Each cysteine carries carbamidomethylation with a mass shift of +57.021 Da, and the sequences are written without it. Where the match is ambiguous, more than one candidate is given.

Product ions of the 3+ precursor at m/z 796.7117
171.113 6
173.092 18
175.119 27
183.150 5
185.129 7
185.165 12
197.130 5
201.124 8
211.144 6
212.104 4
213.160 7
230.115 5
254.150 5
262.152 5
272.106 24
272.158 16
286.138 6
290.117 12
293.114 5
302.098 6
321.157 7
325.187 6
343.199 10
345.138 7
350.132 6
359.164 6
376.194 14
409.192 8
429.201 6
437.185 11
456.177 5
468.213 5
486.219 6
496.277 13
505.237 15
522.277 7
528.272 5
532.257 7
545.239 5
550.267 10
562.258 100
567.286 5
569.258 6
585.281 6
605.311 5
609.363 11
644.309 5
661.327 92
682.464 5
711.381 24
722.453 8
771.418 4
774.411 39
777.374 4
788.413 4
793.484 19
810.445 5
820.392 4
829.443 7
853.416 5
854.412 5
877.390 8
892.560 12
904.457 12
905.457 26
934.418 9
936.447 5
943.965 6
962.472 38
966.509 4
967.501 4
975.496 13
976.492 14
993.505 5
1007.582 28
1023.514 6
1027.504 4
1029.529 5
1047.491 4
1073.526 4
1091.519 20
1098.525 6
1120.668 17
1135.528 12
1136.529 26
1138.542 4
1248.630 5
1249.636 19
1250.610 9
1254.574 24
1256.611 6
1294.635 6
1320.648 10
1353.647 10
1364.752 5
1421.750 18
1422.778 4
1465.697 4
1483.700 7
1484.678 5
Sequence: GTMFIGPTTEVYEGMIVGENSR - confident
PTMs: none
Molecular formula: C103H162N26O35S2
Mass error: -0.2 ppm
Share of listed intensity explained: 48%
Bond coverage: 15 of 21
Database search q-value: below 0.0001
Taxon: Frankia alni
Observed mass: 2387.113 Da
Residues the ladder does not order: G1-M3, G6-E10
Explained peaks:
ion	m/z
IG internal	171.113
y1	175.119
IV-CO internal	185.165
IV internal	213.160
y2	262.152
b3-H2O	272.106
VGE internal	286.138
b3	290.117
YE internal	293.114
YEG internal	350.132
y3-NH3	359.164
y3	376.194
a4	409.192
PTTE internal	429.201
b4	437.185
y4	505.237
a5	522.277
b5-H2O	532.257
b5	550.267
y5	562.258
y6	661.327
y7	774.411
y8	905.457
y9	962.472
y10	1091.519
y11	1254.574
y12	1353.647
Likely co-fragmented peptide: TAGDELDVAIISYVK, charge 2, m/z 797.42; its peaks: b2 173.092, b3 230.115, b4 345.138, y4 496.277, y5 609.363, y7 793.484, y9 1007.582, y10 1120.668, y13 1421.750

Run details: The sample originates from Frankia alni ACN14a. Sample conditions: strain: ACN14a. Proteolysis was carried out with trypsin. Instrument for these spectra: Q Exactive.